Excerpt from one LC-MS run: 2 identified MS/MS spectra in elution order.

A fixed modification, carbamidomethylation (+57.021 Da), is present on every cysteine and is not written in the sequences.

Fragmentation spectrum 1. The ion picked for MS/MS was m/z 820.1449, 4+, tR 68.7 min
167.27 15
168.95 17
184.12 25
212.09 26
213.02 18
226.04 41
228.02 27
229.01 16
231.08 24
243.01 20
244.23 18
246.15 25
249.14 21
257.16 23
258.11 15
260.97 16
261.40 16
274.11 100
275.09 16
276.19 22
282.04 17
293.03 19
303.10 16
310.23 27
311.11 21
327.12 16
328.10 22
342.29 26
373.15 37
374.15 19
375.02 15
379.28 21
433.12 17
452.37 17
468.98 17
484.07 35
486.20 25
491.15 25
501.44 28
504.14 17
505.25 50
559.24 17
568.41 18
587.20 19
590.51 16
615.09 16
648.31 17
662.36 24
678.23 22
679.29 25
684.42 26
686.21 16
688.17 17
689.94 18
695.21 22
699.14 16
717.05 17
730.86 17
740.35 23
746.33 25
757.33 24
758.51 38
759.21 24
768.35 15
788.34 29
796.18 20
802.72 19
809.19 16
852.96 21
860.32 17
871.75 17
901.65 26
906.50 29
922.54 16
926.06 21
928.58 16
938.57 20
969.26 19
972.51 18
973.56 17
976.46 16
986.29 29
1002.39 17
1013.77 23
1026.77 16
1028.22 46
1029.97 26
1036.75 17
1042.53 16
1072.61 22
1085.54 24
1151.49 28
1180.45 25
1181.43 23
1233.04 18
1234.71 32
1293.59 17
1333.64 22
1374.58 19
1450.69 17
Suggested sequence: LCVLLDVYLETESHDDSVEGPKEFPQEK at M+1 - high, 90%
Molecular formula: C144H222N34O51S | Cleavages seen: 10 of 27 | Taxon: Homo sapiens | Observed mass: 3276.550 Da (M+1 peak)
Annotation:
- y2, 276.19
- y4, 501.44
- y5, 648.31
- y8, 1002.39
- y12, 1374.58
- y18^2+, 1029.97
- b2, 274.11
- b3, 373.15
- b4, 486.20
- b8, 976.46
- y9-NH3, 1042.53
- a2, 246.15

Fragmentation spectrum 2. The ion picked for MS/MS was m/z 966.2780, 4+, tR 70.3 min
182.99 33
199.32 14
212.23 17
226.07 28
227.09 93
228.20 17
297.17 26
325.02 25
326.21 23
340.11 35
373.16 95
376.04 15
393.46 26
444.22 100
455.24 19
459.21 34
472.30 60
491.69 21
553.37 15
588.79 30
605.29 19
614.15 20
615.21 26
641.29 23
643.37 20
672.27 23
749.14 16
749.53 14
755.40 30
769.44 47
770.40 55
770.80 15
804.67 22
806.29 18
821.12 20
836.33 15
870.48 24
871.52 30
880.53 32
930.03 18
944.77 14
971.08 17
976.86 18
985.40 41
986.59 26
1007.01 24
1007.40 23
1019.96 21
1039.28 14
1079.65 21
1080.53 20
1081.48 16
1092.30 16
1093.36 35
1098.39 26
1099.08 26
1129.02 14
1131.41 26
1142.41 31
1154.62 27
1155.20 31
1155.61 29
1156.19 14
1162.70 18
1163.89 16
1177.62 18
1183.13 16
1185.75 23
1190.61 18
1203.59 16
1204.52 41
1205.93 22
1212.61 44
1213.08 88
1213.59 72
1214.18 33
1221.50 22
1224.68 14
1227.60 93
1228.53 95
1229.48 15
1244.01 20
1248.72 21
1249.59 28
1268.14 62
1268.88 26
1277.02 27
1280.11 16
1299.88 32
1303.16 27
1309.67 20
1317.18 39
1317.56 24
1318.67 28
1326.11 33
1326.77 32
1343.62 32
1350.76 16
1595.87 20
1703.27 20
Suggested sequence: SLYGERDIASKKPLLSPIPELPEVPEMTPSIPSIR at M+2 - high, 90%
Molecular formula: C174H287N43O53S | Cleavages seen: 9 of 34 | Taxon: Homo sapiens | Observed mass: 3861.083 Da (M+2 peak)
Annotation:
- y4, 472.30
- y6, 672.27
- y7, 769.44
- y8, 870.48
- y11, 1227.60
- y12, 1326.77
- b18^2+, 985.40
- b20^2+, 1098.39
- b21^2+, 1154.62
- b21^3+, 770.40
- b23^2+, 1268.14
- b24^2+, 1317.18
- y4-NH3, 455.24
- y12-NH3, 1309.67
- b11-NH3 or b22^2+, 1203.59

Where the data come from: Species of origin: Homo sapiens. Proteins were cut into peptides with trypsin. Tandem mass spectra were obtained on Orbitrap Fusion Lumos by means of HCD fragmentation. The fragment scans are low resolution (about ±0.5 m/z).